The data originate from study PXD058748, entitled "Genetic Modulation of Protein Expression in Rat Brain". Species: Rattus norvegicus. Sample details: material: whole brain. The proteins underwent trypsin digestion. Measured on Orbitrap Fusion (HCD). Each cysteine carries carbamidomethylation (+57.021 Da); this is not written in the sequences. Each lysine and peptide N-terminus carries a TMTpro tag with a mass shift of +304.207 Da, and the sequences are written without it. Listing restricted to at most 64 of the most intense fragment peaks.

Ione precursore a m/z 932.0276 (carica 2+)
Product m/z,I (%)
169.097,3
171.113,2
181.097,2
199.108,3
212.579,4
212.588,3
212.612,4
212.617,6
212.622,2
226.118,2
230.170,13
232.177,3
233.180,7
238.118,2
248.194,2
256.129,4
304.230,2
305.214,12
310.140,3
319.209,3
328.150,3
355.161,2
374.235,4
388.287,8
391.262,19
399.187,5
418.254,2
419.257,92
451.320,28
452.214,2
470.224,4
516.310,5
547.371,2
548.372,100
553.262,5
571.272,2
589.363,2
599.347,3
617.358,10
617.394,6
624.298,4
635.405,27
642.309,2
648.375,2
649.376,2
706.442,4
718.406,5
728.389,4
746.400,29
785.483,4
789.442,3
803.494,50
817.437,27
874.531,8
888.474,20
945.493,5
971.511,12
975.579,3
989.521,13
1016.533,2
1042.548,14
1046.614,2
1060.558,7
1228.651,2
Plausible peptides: {"NPTEAATAPASPK": "secure"}
Mods: only the fixed ones; Calculated monoisotopic mass: 1862.0395 Da; Explained intensity: 85%; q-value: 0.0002; From protein: Neural cell adhesion molecule 1 (Ncam1, A0A8I6ACD2); Residues: 996-1008; Organism: Rattus norvegicus; Precursor neutral mass: 1862.041 Da
Assigned peaks:
  451.32 y1
  548.37 y2
  635.41 y3
  706.44 y4
  803.49 y5
  874.53 y6
  975.58 y7
  1046.61 y8
  419.26 b1
  516.31 b2
  617.36 b3
  746.40 b4
  817.44 b5
  888.47 b6
  989.52 b7
  1060.56 b8
  1228.65 b10
  617.39 y3-18
  785.48 y5-18
  599.35 b3-18
  728.39 b4-18
  971.51 b7-18
  1042.55 b8-18
  391.26 a1
  589.36 a3
  718.41 a4
  789.44 a5
  169.10 internal AP
  171.11 internal PT-28
  181.10 internal PT-18
  199.11 internal PT
  238.12 internal PAS-18
  256.13 internal PAS
  310.14 internal PTE-18
  328.15 internal PTE
  399.19 internal PTEA
  470.22 internal PTEAA
  571.27 internal PTEAAT
  305.21 whole tag